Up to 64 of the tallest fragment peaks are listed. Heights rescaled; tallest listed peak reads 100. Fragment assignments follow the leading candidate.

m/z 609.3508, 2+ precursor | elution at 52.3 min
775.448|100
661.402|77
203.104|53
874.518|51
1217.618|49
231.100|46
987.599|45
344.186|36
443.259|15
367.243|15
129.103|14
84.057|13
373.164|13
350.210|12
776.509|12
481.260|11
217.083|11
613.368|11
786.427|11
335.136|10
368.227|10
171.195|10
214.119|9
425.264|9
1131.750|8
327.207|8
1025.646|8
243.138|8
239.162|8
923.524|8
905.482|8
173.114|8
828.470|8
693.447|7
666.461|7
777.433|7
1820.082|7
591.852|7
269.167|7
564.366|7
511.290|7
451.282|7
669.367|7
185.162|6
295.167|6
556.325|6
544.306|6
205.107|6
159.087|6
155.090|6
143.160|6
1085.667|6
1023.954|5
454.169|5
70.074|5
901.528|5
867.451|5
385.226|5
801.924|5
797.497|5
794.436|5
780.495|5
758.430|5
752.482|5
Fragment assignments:
203.104,a2
214.119,int VN
231.100,b2
295.167,y2
344.186,b3
661.402,y5
758.430,y6-NH3
775.448,y6
874.518,y7
923.524,b8
987.599,y8
Match: TEIVNPLRIY [0.99]
Modified residues: none
Formula: C56H92N14O16
Calculated monoisotopic mass: 1216.6816 Da
Mass error: +4.5 ppm
Share of listed intensity explained: 49%
Bond coverage: 5 of 9
From protein: Ubiquitin carboxyl-terminal hydrolase CYLD (CYLD, Q9NQC7)
Organism: Homo sapiens
Precursor neutral mass: 1216.687 Da
Residues whose order the peaks leave open: T1-E2, P6-R8, I9-Y10

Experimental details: The sample was sourced from Homo sapiens. Sample details: strain: LCL 721.220; material: B-lymphoblast cell line; genotype: HLA-B*44:02 with tapasin; extract: MHC class I immunoaffinity purified peptides, acid eluted; fraction: 5. The workflow contained no protease digestion step. Mass spectrometer: TripleTOF 5600.